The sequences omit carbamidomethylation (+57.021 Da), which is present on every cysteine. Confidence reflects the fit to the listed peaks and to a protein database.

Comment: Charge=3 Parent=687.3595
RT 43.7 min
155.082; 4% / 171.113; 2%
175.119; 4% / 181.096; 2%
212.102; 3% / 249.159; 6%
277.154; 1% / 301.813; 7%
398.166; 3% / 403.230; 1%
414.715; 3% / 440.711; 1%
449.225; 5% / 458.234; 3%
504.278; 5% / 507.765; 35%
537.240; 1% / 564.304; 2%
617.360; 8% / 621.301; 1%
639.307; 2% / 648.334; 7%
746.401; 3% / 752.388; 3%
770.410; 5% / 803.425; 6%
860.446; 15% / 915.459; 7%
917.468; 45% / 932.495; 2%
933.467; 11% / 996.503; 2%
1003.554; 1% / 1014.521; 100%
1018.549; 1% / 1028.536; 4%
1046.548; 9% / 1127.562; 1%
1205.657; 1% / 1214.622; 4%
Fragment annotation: y1+ +R = 175.12, y3+ +VE = 403.23, y4+ +T = 504.28, y5+ +L = 617.36, y6+ +E = 746.40, y7+ +G = 803.43, y8+ +G = 860.45, y9+ +G = 917.47, y10+ +P = 1014.52, y10++ = 507.77, y11++ +L = 564.30, b2+ +YL = 277.15, b5+ +KEN = 648.33, b8+ +PTS = 933.47, b9+ +L = 1046.55, y10-H2O+ = 996.50, b7-H2O++ = 414.72, b8-H2O+ = 915.46, b8-H2O++ = 458.23, b9-H2O+ = 1028.54, a2+ = 249.16, a9+ = 1018.55, internal PG = 155.08, internal NP = 212.10, internal PGGGE = 398.17
Leading candidate: YLKENPTSLPGGGELTVER
Estimated probability: 0.99
Runners-up: none in contention
Molecular formula: C90H146N24O31
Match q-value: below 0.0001
From protein: AB hydrolase-1 domain-containing protein (SMACR_00373, A0A8S8ZJ94)
Position in protein: 242-260
Neutral mass: 2059.057 Da
Order not shown by the fragments: Y1-L2, K3-N5, P6-S8, V17-E18

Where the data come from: The biological source of the sample is Sordaria macrospora. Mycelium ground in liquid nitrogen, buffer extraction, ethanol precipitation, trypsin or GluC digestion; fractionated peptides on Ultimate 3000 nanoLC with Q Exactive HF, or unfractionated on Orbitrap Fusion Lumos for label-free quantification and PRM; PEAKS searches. Sample details: strain: R19027 (wild type); genotype: wild type; genome: PRJNA391581; material: mycelium; time: 7 days; medium: BMM liquid medium; method: trypsin digestion, pH 8. Digestion protease: trypsin.